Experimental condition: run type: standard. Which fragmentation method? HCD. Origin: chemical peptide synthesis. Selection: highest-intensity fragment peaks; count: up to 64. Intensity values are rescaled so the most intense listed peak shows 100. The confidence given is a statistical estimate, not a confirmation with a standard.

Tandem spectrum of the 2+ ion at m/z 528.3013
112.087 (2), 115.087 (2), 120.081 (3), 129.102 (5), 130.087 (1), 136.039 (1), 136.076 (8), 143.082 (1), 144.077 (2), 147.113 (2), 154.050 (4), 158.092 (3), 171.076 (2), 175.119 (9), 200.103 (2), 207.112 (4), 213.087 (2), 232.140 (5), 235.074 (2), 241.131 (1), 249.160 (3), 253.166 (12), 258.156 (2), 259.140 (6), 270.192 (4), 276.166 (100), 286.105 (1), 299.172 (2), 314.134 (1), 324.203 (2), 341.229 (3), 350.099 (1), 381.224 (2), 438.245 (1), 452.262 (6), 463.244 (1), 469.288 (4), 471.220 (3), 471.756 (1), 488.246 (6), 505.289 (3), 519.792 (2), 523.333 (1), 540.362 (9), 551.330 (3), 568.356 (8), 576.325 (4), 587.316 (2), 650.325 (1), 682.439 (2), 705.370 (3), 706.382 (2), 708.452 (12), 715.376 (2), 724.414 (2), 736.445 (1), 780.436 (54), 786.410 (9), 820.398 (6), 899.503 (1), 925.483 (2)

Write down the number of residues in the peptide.
Residue count: 9.

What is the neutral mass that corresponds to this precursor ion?
Mass (neutral) 1054.588 Da, computed as (m/z − 1.00728) × 2.

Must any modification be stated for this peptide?
No, none to report.

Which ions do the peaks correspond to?
175.12: y1 +R
276.17: y2 +T
488.25: y4 +PD
587.32: y5 +V
715.38: y6 +Q
786.41: y7 +A
471.76: y8++ +R
270.19: b2 +IR
341.23: b3 +A
469.29: b4 +Q
568.36: b5 +V
780.44: b7 +PD
158.09: y1-NH3
258.16: y2-H2O
259.14: y2-NH3
471.22: y4-NH3
925.48: y8-NH3
463.24: y8-NH3++
253.17: b2-NH3
324.20: b3-NH3
452.26: b4-NH3
551.33: b5-NH3
540.36: a5
519.79: prec-NH3++
200.10: int AQ
213.09: int PD
299.17: int AQV
314.13: int PDT
112.09: imm(R-NH3)

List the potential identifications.
  IRAQVPDTR | 0.99

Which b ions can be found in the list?
b2, b3, b4, b5 and b7.

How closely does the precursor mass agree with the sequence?
The calculated m/z comes out at 528.3014, for an error of -0.3 ppm.